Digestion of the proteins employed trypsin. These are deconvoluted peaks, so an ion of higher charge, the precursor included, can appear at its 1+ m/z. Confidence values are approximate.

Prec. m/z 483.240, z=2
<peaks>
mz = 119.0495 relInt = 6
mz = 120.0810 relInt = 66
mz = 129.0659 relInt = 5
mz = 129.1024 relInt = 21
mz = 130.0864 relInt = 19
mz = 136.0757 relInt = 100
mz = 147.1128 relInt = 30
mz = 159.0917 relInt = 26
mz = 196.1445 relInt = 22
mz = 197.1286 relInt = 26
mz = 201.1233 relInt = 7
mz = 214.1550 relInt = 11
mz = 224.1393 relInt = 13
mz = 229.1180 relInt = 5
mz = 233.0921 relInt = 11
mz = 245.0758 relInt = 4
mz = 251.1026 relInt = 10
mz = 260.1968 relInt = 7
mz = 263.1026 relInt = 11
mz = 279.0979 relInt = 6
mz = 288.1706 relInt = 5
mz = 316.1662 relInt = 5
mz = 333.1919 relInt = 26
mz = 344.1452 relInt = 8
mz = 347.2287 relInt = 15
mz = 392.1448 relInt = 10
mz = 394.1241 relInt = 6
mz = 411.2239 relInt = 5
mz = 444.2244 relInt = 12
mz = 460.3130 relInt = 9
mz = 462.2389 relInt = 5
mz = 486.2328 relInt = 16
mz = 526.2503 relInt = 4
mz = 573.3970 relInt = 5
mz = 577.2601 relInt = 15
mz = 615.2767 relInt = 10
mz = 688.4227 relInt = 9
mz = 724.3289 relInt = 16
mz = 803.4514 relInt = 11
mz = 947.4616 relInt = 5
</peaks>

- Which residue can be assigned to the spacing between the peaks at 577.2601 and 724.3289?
  The spacing comes out at 147.0688. That corresponds to phenylalanine (F), residue mass 147.0684.

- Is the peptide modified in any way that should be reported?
  No, there is none to report.

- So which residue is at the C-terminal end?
  K (lysine).

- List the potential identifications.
  QLFDEWK (confident)

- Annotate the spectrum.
  147.1128	y1
333.1919	y2
462.2389	y3
577.2601	y4
724.3289	y5
129.1024	y1-H2O
130.0864	y1-NH3
316.1662	y2-NH3
444.2244	y3-H2O
224.1393	b2-H2O
486.2328	b4-H2O
615.2767	b5-H2O
214.1550	a2
245.0758	DE internal
263.1026	FD internal
392.1448	FDE internal
120.0810	Imm-F
159.0917	Imm-W

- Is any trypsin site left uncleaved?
  No.